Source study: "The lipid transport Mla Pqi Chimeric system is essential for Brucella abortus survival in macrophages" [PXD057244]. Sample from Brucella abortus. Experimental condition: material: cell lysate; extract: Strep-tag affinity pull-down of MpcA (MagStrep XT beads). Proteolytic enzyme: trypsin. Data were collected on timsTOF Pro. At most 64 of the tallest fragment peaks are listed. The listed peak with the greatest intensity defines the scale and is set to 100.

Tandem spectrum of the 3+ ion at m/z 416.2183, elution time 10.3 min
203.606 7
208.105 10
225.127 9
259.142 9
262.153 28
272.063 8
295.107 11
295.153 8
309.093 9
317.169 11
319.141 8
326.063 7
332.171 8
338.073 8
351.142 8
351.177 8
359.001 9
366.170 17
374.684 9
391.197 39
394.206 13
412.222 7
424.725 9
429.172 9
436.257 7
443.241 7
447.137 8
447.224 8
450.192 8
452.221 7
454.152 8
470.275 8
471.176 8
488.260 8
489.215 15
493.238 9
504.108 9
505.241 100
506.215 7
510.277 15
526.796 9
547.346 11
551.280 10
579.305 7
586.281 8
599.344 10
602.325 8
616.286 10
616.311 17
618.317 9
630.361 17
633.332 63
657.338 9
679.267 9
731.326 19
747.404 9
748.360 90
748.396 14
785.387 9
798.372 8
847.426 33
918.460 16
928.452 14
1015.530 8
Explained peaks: 262.153 -> y2 +SR; 391.197 -> y3 +E; 505.241 -> y4 +N; 633.332 -> y5 +K; 317.169 -> y5 2+; 748.360 -> y6 +D; 374.684 -> y6 2+; 847.426 -> y7 +V; 918.460 -> y8 +A; 616.311 -> y5-NH3; 731.326 -> y6-NH3; 366.170 -> y6-NH3 2+
Assignment: NTLAVDKNESR (confident, 99%)
Calculated monoisotopic mass: 1245.6313 Da | Matched intensity: 48% | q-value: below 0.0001 | Order not shown by the fragments: N1-L3, S10-R11